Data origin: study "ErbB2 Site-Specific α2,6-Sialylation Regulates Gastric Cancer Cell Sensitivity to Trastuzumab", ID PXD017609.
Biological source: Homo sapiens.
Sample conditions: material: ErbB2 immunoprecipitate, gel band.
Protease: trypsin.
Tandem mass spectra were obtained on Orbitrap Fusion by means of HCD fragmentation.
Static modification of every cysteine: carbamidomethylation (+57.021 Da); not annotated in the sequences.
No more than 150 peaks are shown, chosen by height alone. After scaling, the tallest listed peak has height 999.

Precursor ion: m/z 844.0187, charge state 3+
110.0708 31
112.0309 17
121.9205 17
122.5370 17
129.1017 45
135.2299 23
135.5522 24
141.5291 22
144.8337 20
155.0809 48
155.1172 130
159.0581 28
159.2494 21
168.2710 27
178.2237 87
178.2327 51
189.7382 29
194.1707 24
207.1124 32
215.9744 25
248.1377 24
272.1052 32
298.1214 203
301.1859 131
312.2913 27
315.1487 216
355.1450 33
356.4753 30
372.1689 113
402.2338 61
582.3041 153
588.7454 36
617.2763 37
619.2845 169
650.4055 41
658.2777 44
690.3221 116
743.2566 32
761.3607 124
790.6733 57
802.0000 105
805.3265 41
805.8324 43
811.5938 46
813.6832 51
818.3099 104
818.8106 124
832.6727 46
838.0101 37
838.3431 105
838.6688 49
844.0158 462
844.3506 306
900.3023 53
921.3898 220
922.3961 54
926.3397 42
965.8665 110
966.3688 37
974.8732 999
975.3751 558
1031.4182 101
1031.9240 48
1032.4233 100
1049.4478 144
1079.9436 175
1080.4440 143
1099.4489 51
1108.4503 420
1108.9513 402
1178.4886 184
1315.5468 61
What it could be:
  (+26.02)-CKGPLPTDCCHEQCAAGCTGPK, low
Precursor neutral mass: 2529.034 Da
Marked peaks:
301.1859: y3
402.2338: y4
619.2845: y6
690.3221: y7
761.3607: y8
921.3898: y9
1049.4478: y10
1178.4886: y11
1315.5468: y12
658.2777: y12^2
818.3099: y14^2
926.3397: y16^2
974.8732: y17^2
1031.4182: y18^2
1079.9436: y19^2
1108.4503: y20^2
315.1487: b2
372.1689: b3
582.3041: b5
805.3265: b13^2
129.1017: y1-18
965.8665: y17-18^2
1099.4489: y20-18^2
298.1214: b2-17
355.1450: b3-17
159.0581: a1
838.0101: parent-18^3
838.3431: parent-17^3
844.0158: parent^3
155.0809: GP internal
110.0708: Imm-H
805.8324: b13^2 isotope
818.8106: y14^2 isotope
844.3506: parent^3 isotope
922.3961: y9 isotope
966.3688: y17-18^2 isotope
975.3751: y17^2 isotope
1031.9240: y18^2 isotope
1032.4233: y18^2 2nd isotope
1080.4440: y19^2 isotope
1108.9513: y20^2 isotope